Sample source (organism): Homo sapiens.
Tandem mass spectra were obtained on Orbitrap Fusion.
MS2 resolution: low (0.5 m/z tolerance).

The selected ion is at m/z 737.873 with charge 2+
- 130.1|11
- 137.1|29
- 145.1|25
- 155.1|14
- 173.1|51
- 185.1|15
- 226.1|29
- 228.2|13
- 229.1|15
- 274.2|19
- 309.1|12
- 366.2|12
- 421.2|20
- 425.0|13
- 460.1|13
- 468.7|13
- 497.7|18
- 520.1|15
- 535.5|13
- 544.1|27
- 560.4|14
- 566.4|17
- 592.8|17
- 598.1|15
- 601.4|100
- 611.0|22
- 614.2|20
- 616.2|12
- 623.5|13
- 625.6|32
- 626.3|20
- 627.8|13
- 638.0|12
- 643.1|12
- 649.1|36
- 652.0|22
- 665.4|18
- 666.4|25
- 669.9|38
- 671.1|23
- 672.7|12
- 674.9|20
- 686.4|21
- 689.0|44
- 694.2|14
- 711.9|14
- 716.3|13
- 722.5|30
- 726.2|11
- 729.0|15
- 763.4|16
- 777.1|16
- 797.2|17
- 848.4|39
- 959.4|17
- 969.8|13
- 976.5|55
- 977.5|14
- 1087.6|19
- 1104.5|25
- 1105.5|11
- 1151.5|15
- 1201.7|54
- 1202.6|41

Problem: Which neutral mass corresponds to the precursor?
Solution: From (m/z − 1.00728) × 2 we get 1473.731 Da.

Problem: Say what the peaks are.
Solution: 137.1 y(1)-H2O | 145.1 a(2) | 155.1 y(1) or b(2)-H2O | 173.1 b(2) | 274.2 b(3) | 421.2 y(3) | 520.1 y(4) | 601.4 y(10)(2+) | 652.0 y(11)(2+) or b(12)-H2O(2+) | 729.0 precursor-H2O(2+) | 848.4 y(7) | 959.4 y(8)-NH3 | 976.5 y(8) | 977.5 y(8) M+1 | 1104.5 y(9) | 1105.5 y(9) M+1 | 1201.7 y(10) | 1202.6 y(10) M+1

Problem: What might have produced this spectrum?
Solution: TATPQQAQEVHEK(+8.01)
Confidence: 99%

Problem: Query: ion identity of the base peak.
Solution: m/z 601.4, ion y(10)(2+), the last 10 residues (PQQAQEVHEK), charge 2+.

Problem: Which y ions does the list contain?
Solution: y3, y4, y7, y8, y9 and y10.